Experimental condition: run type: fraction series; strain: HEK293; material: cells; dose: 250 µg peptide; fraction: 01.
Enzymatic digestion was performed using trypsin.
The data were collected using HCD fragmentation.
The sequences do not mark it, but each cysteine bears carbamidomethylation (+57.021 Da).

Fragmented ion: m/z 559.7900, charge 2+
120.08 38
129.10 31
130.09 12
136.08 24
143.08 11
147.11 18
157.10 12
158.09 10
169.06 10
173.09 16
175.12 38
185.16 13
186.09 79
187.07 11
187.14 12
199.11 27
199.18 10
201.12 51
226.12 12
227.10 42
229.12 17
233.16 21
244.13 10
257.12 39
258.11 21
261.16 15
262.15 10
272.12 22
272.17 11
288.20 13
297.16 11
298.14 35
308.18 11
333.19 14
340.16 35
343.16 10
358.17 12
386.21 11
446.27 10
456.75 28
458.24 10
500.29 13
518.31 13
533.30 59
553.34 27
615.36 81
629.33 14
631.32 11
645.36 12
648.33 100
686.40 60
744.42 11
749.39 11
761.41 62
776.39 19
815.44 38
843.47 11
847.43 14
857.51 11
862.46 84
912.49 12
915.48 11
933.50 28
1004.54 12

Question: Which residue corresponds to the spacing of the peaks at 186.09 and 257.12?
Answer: The peaks are 71.03 apart, matching alanine (A) with residue mass 71.04.

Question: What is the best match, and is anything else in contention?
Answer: [Carbamyl]-AAATIDSLASR
Certainty: 99%

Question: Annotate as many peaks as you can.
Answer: 648.33 -> y6, 862.46 -> y8, 186.09 -> b2, 761.41 -> y7, 533.30 -> y5, 257.12 -> b3, 175.12 -> y1, 340.16 -> b4-H2O, 933.50 -> y9, 333.19 -> y3, 1004.54 -> y10, 358.17 -> b4, 226.12 -> int. AAT-H2O, 915.48 -> y9-H2O, 446.27 -> y4, 244.13 -> int. AAT, 262.15 -> y2, 458.24 -> y9-H2O 2+, 158.09 -> a2

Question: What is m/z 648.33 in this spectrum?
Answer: Ion y6 is the peak at m/z 648.33: the last 6 residues (DSLASR), charge 1+.

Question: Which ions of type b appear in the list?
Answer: b2, b3 and b4.

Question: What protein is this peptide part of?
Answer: Mediator of RNA polymerase II transcription subunit 17 (MED17, Q9NVC6), residues 444 to 454.

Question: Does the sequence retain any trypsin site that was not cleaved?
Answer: No missed sites.